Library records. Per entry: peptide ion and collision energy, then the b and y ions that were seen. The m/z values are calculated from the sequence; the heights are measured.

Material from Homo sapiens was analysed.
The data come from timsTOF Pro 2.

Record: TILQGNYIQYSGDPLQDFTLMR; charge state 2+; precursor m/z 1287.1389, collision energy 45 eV
306.159,100 y2
419.243,83 y3
513.303,85 b5
903.493,12 b8
1023.529,99 y8
1031.552,25 b9
1194.615,72 b10
1379.662,72 y12
1453.696,42 b13

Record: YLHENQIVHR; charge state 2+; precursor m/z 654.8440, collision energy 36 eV
411.246,12 y3
414.214,64 b3
543.256,35 b4
766.432,100 y6
898.442,35 b7
997.510,17 b8

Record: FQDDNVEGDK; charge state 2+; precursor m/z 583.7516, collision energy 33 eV
276.134,46 b2
319.161,100 y3
448.204,37 y4
547.272,37 y5
661.315,37 y6
776.342,54 y7
891.369,58 y8
1019.428,26 y9

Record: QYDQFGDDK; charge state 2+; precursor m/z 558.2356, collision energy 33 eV
262.140,100 y2
377.167,59 y3
434.188,50 y4
581.257,78 y5
709.315,37 y6
824.342,53 y7
969.358,48 b8
987.405,78 y8

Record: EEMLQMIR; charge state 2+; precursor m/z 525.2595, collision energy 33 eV
259.092,28 b2
288.203,33 y2
419.243,10 y3
547.302,100 y4
660.386,19 y5
791.427,38 y6
920.469,22 y7

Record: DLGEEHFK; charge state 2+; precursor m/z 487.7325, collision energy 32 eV
229.118,21 b2
286.140,34 b3
294.181,26 y2
415.182,19 b4
431.240,48 y3
544.225,8 b5
560.283,59 y4
681.284,27 b6
689.325,7 y5
746.347,100 y6
828.352,5 b7
859.431,9 y7

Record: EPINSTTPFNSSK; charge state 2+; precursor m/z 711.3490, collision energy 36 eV
321.177,80 y3
454.230,100 b4
541.262,62 b5
582.288,80 y5
679.341,89 y6
780.389,93 y7
881.436,11 y8
968.468,56 y9
1082.511,67 y10
1188.553,75 b11
1195.595,60 y11

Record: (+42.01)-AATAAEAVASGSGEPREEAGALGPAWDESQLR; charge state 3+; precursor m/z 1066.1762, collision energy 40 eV
286.140,63 b3
288.203,42 y2
357.177,37 b4
416.262,43 y3
428.214,56 b5
551.270,90 y9++
557.257,67 b6
579.781,56 y10++
628.294,92 b7
632.336,28 y5
636.323,48 y11++
700.352,49 y13++
727.362,100 b8
735.870,51 y14++
747.363,28 y6
798.399,63 b9
799.376,16 b17++
800.392,68 y15++
885.431,33 b10
927.927,45 b20++
933.442,24 y7
942.453,16 b11
963.445,54 b21++
991.490,44 y18++
1029.485,16 b12
1048.498,29 b23++
1056.011,72 y19++
1084.522,27 y20++
1101.532,40 y9
1128.038,64 y21++
1132.543,31 b25++
1156.549,52 y22++
1158.554,39 y10
1200.065,14 y23++
1215.549,29 b14
1225.583,68 b26++
1235.583,81 y24++
1271.638,41 y11
1285.118,59 y25++
1312.602,20 b15
1320.636,56 y26++
1399.696,60 y13
1420.676,32 y28++
1470.734,37 y14

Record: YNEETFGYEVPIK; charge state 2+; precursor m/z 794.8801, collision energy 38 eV
260.197,21 y2
278.114,55 b2
357.250,78 y3
407.156,30 b3
456.318,58 y4
536.199,68 b4
585.361,35 y5
637.246,30 b5
748.424,23 y6
805.445,100 y7
841.336,29 b7
952.514,76 y8
1004.400,4 b8
1053.562,59 y9
1133.442,16 b9
1182.604,52 y10
1232.511,4 b10
1311.647,41 y11
1329.563,4 b11
1425.690,11 y12

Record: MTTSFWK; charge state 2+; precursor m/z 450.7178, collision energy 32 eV
233.095,75 b2
333.192,57 y2
480.261,100 y3
567.293,91 y4
668.340,39 y5
769.388,46 y6

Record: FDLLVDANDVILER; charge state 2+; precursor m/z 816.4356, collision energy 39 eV
263.103,87 b2
376.187,100 b3
417.246,31 y3
489.271,50 b4
530.330,54 y4
588.339,66 b5
629.398,22 y5
703.366,51 b6
744.425,31 y6
858.468,30 y7
929.505,78 y8
1044.532,50 y9
1102.542,41 b10
1143.600,44 y10
1256.684,38 y11

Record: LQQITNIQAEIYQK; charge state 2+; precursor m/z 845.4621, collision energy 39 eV
242.150,43 b2
370.208,100 b3
438.235,21 y3
483.293,63 b4
551.319,77 y4
584.340,56 b5
680.361,49 y5
698.383,39 b6
751.398,18 y6
811.467,67 b7
879.457,71 y7
939.526,64 b8
992.541,69 y8
1106.584,48 y9
1207.632,63 y10
1252.690,36 b11
1320.716,42 y11
1448.774,39 y12

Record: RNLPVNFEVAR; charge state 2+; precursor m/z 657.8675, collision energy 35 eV
345.224,95 y3
384.235,41 b3
474.267,100 y4
580.357,60 b5
621.336,48 y5
694.399,68 b6
735.378,33 y6
834.447,23 y7
841.468,49 b7
931.500,49 y8
970.510,42 b8
1069.579,40 b9
1140.616,12 b10
1158.627,70 y10